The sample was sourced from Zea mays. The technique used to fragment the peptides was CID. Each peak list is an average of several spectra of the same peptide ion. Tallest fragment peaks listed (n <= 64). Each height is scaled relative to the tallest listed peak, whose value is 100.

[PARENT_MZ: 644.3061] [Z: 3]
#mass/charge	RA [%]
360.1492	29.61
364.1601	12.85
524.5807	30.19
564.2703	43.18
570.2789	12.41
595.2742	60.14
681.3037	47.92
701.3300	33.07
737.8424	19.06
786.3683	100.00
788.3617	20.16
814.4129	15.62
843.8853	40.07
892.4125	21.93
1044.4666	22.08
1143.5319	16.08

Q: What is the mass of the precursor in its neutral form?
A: Neutral mass: 1929.896 Da; formula: (m/z − 1.00728) × 3.

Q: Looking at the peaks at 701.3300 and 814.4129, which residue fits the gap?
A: The separation is 113.0829, consistent with leucine or isoleucine (L/I) at residue mass 113.0841.

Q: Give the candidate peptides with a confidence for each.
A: FPDPISMVDDLHSIGC[+57.0215]K (99%)

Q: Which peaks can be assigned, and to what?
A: 360.1492 -> b3 | 364.1601 -> y3 | 524.5807 -> y14+++ | 564.2703 -> y5 | 570.2789 -> b5 | 595.2742 -> y16+++ | 681.3037 -> y12++ | 701.3300 -> y6 | 737.8424 -> y13++ | 786.3683 -> y14++ | 788.3617 -> b7 | 814.4129 -> y7 | 843.8853 -> y15++ | 892.4125 -> y16++ | 1044.4666 -> y9 | 1143.5319 -> y10